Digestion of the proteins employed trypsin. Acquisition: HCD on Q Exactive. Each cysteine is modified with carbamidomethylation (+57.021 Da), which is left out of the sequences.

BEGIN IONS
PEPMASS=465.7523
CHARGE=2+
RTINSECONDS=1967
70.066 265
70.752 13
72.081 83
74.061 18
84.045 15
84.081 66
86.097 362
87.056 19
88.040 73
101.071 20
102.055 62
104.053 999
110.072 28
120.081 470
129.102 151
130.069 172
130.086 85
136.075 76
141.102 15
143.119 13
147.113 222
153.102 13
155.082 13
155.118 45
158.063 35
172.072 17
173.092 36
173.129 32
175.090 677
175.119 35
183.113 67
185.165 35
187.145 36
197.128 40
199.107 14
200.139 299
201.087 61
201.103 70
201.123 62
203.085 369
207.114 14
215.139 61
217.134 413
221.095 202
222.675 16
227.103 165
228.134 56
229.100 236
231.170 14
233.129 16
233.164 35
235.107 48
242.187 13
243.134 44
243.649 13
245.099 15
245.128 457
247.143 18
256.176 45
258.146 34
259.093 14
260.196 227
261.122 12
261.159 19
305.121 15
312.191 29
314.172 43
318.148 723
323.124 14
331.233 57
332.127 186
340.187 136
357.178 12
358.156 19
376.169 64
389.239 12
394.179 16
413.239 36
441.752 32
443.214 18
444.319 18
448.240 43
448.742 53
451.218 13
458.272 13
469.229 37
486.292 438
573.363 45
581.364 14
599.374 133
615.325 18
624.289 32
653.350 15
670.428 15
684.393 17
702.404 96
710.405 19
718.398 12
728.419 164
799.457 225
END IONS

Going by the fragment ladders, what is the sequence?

The neutral mass of the precursor (m/z 465.7523, 2+) is 929.490 Da.

The y series is read from the C-terminus and starts from water plus a proton (19.018):
y1 147.113: +128.095 = K
y2 260.196: +113.083 = L/I
y3 389.239: +129.043 = E
y4 486.292: +97.053 = P
y5 599.374: +113.082 = L/I
y6 728.419: +129.045 = E
y7 799.457: +71.038 = A
The last y ion falls 131.04 short of MH+, which corresponds to M

b series | from N-terminus | start H+ (1.007):
b2 203.085: +202.078 = maybe A + M, or D + S, or T + T; order not shown
b3 332.127: +129.042 = E

The peptide MAELPEIK is the match, with a theoretical mass of 929.489 Da. Note that the steps do not separate L from I.

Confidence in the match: very strong, 99%
Annotation: {"imm P": 70.066, "imm E-H2O": 84.045, "imm K-NH3": 84.081, "imm L/I": 86.097, "imm E": 102.055, "imm M": 104.053, "y1-H2O+": 129.102, "y1-NH3+": 130.086, "y1+": 147.113, "int. AE-CO": 173.092, "a2+": 175.090, "int. PE-CO": 199.107, "int. AE": 201.087, "b2+": 203.085, "int. EL-CO": 215.139, "int. PE": 227.103, "y2-H2O+": 242.187, "int. EL": 243.134, "y4++": 243.649, "y2+": 260.196, "int. AEL": 314.172, "b3+": 332.127, "int. ELP": 340.187, "y3+": 389.239, "int. ELPE": 469.229, "y4+": 486.292, "y5-H2O+": 581.364, "y5+": 599.374, "y6-H2O+": 710.405, "y6+": 728.419, "y7+": 799.457}